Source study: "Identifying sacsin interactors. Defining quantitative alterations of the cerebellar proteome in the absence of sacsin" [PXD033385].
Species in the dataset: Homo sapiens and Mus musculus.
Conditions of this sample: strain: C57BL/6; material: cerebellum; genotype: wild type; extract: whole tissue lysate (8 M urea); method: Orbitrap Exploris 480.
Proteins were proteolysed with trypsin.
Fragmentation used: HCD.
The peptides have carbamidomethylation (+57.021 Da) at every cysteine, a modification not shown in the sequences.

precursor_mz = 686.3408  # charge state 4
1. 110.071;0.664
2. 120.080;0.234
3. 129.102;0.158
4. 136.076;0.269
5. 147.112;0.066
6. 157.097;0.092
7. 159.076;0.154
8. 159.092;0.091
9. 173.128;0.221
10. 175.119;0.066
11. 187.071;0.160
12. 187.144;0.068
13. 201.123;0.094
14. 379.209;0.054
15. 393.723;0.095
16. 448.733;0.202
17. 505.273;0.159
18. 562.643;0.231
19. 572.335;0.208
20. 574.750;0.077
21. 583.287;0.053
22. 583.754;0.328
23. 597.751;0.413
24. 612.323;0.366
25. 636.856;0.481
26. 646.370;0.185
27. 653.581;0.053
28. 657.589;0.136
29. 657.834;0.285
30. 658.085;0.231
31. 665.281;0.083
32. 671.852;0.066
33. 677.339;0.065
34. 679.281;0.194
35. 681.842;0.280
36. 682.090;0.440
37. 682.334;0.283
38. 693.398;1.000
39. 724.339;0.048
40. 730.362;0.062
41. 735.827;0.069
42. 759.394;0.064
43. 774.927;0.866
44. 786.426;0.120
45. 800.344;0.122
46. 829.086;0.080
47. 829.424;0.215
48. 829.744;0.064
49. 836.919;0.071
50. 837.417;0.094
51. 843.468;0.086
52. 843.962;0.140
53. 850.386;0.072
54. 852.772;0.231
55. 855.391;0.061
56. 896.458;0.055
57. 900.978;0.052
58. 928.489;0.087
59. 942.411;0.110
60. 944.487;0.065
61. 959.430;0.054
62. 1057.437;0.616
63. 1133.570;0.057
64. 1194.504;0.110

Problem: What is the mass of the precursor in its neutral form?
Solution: It is 2741.334 Da, since (m/z − 1.00728) × 4 gives that value.

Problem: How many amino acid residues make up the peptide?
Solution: Number of residues: 23.

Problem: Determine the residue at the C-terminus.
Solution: Arginine, written R.

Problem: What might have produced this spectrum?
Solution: DAAYRFMSDHYLEVLREPAVFGR - 99%

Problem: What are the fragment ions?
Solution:
110.07,immonium H
120.08,immonium F
136.08,immonium Y
159.08,a2
175.12,y1
187.07,b2
379.21,y3
562.64,y14³⁺
572.34,y10²⁺
597.75,b10²⁺
636.86,y11²⁺
646.37,y6
657.59,y22⁴⁺
657.83,y22⁴⁺+i
658.09,y22⁴⁺+2i
679.28,b11²⁺
681.84,precursor-H2O⁴⁺
682.09,precursor-NH3⁴⁺
682.33,precursor-NH3⁴⁺+i
693.40,y12²⁺
724.34,b6
735.83,b12²⁺
774.93,y13²⁺
800.34,b13²⁺
829.09,y20³⁺
829.42,y20³⁺+i
843.47,y14²⁺
843.96,y14²⁺+i
852.77,y21³⁺
855.39,b7
900.98,y15²⁺
942.41,b8
944.49,y16²⁺
1057.44,b9
1194.50,b10